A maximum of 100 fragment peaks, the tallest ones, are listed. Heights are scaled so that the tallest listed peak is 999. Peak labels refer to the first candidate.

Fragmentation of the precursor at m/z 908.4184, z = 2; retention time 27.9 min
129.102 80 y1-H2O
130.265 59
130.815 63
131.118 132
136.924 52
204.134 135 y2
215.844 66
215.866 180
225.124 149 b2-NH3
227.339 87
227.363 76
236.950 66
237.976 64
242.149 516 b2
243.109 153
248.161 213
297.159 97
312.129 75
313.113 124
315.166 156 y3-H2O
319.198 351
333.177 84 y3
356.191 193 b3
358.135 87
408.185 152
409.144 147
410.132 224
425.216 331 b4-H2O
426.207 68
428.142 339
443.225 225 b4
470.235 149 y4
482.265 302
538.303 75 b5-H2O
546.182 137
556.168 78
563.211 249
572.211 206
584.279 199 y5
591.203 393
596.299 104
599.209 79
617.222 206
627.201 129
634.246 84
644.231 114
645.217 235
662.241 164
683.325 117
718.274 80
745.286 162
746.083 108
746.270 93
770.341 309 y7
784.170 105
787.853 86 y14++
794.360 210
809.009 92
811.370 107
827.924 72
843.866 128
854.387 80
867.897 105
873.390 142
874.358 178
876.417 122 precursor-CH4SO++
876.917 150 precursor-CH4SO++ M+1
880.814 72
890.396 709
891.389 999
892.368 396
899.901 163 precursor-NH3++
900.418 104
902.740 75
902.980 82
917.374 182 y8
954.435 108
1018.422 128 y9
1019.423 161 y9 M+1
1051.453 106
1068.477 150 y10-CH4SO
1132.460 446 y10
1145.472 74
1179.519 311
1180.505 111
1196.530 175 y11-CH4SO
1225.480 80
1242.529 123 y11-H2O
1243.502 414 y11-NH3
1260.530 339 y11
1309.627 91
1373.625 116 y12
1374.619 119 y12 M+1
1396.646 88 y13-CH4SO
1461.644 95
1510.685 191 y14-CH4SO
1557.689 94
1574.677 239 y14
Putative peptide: IQNSIQNTM[Oxidation]GENHEGK
Estimated confidence: 0.99
Formula: C72H118N24O29S; Calculated monoisotopic mass: 1814.8217 Da; Protein: Outer membrane protein beta-barrel domain-containing protein (PBR_0448, D8DUG8); Protein positions: 561-576; Species: Segatella baroniae

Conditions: This sample is of Segatella baroniae B14 origin. The sample: strain: B14; material: cells; medium: M2-B. Proteins were subjected to digestion with trypsin. Recorded with HCD fragmentation (instrument: Q Exactive HF).